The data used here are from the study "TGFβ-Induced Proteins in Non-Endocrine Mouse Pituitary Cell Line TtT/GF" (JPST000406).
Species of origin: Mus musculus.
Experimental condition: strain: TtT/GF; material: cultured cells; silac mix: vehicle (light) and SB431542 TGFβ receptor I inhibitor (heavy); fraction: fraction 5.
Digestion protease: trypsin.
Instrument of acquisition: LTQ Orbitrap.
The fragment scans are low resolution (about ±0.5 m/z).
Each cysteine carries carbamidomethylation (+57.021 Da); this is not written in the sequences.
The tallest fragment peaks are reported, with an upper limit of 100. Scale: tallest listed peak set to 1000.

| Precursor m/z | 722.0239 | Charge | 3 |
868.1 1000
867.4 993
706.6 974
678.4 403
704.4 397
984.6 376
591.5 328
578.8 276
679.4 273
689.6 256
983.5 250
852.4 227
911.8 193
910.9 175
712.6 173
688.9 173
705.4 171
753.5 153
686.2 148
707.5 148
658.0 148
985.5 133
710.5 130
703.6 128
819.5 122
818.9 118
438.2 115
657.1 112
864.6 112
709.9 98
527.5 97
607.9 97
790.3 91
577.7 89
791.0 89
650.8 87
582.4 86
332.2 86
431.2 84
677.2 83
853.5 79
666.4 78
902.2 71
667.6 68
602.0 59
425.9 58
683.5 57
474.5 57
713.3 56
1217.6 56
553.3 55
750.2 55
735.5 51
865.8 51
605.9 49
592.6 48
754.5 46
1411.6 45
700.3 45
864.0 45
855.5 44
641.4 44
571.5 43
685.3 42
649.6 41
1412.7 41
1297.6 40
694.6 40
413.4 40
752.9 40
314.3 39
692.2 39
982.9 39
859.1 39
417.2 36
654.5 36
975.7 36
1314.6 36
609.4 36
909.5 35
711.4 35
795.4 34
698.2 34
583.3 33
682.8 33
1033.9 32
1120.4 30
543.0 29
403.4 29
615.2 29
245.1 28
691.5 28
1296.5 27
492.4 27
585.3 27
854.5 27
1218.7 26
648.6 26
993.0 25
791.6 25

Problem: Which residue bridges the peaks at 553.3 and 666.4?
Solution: The residue matching the gap of 113.1 is leucine or isoleucine (L/I), residue mass 113.1.

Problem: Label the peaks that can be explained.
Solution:
- 867.4: y16²⁺
- 706.6: y12²⁺
- 984.6: y18²⁺
- 591.5: b12²⁺
- 578.8: y16³⁺
- 983.5: y8
- 852.4: y7
- 910.9: y17²⁺
- 753.5: b8
- 658.0: y11²⁺
- 818.9: y15²⁺
- 438.2: y3
- 527.5: y14³⁺
- 607.9: y17³⁺
- 790.3: y14²⁺
- 582.4: b12-H2O²⁺
- 431.2: b4
- 853.5: y7 isotope
- 666.4: y5
- 1217.6: y10
- 553.3: y4
- 735.5: b8-H2O
- 754.5: b8 isotope
- 1411.6: y12
- 864.0: b17²⁺
- 1412.7: y12 isotope
- 1314.6: y11
- 609.4: y10²⁺
- 795.4: y6
- 585.3: b6
- 1218.7: y10 isotope

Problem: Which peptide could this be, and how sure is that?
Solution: VPFSPGPAPPPHMGELDQER[+6.0201] [very high, 99%]

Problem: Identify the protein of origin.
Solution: GRB10-interacting GYF protein 2 (Gigyf2, Q6Y7W8), residues 591 to 610.

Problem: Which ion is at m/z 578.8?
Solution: Peak at m/z 578.8, assigned y16³⁺: the last 16 residues (PGPAPPPHMGELDQER), charge 3+.